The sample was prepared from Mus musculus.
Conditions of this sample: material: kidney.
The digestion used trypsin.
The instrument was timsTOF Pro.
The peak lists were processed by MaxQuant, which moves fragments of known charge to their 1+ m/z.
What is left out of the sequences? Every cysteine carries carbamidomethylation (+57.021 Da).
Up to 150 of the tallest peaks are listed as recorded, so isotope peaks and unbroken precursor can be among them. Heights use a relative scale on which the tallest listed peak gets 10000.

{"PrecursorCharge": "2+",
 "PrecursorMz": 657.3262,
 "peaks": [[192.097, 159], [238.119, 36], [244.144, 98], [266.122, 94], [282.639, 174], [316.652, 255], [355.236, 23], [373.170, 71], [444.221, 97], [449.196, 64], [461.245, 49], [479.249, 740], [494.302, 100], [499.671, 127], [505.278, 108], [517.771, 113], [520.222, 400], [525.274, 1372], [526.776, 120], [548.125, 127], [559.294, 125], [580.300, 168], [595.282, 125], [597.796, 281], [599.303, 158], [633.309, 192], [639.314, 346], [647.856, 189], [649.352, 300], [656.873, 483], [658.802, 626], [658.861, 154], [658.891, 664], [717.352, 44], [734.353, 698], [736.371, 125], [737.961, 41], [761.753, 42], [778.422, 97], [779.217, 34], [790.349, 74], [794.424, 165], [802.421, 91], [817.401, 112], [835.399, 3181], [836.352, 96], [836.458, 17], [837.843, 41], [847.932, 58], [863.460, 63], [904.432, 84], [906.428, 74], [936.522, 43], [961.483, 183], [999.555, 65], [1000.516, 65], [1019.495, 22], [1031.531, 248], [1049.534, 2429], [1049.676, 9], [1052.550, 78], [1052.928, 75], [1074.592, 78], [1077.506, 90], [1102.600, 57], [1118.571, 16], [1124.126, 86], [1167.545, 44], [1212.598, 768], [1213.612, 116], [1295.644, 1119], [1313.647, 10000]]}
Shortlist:
  TYK(hib)TTIEEDK | 90%
Chemical formula: C57H92N12O23
Theoretical neutral mass: 1312.6398 Da
Matched intensity: 73%
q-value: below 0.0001
Measured neutral mass: 1312.638 Da
Fragment matches:
y3-H2O 373.170
b3-H2O 461.245
b3 479.249
y4 520.222
y8²⁺ 525.274
b4 580.300
y9-H2O²⁺ 597.796
y5 633.309
y6 734.353
b6 794.424
y7-H2O 817.401
y7 835.399
b7-NH3 906.428
y8-H2O 1031.531
y8 1049.534
b9 1167.545
y9 1212.598
y9+i 1213.612
parent 1313.647